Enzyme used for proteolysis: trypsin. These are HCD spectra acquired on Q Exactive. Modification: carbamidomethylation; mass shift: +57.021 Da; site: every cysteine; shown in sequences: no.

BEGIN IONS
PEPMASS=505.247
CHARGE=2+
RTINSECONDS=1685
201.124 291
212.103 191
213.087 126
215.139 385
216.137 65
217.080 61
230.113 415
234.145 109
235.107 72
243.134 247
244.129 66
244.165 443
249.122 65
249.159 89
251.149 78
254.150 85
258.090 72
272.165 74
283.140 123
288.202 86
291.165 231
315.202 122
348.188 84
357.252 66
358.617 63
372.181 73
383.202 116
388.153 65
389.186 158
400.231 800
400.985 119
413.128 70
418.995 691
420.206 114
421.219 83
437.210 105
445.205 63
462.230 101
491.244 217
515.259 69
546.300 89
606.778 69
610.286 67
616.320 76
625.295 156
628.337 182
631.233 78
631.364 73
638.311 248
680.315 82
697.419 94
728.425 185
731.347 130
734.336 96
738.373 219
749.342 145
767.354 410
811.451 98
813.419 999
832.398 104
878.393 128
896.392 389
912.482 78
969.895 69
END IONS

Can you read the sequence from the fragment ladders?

For the precursor at m/z 505.247 in charge state 2+, the neutral mass is 1008.479 Da.

Series: y; read from: C-terminus; start: water plus a proton (19.018):
y2 234.145: +215.127 = perhaps K + S (order unknown)
y3 291.165: +57.020 = G
y4 420.206: +129.041 = E
y5 491.244: +71.038 = A
y6 638.311: +147.067 = F
y7 767.354: +129.043 = E
y8 896.392: +129.038 = E
The whole peptide (MH+) lies 113.09 above the last y ion, matching L/I

b series (read from the N-terminus; start 1.007, a proton):
b2 243.134: +242.127 = perhaps E + L/I, or K + N (order unknown)
b3 372.181: +129.047 = E

These singly charged ions give only part of the sequence: LEEFAEG[215.127]. Read L as L or I.

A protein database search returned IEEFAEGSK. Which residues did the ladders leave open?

215.127 Da is SK, whose residues add up to 215.127.
Calculated mass 1008.476 Da; observed 1008.479 Da.

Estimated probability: 0.99
Peaks accounted for: 215.139 (a2) | 216.137 (y2-H2O) | 234.145 (y2) | 243.134 (b2) | 291.165 (y3) | 372.181 (b3) | 420.206 (y4) | 491.244 (y5) | 638.311 (y6) | 749.342 (y7-H2O) | 767.354 (y7) | 878.393 (y8-H2O) | 896.392 (y8)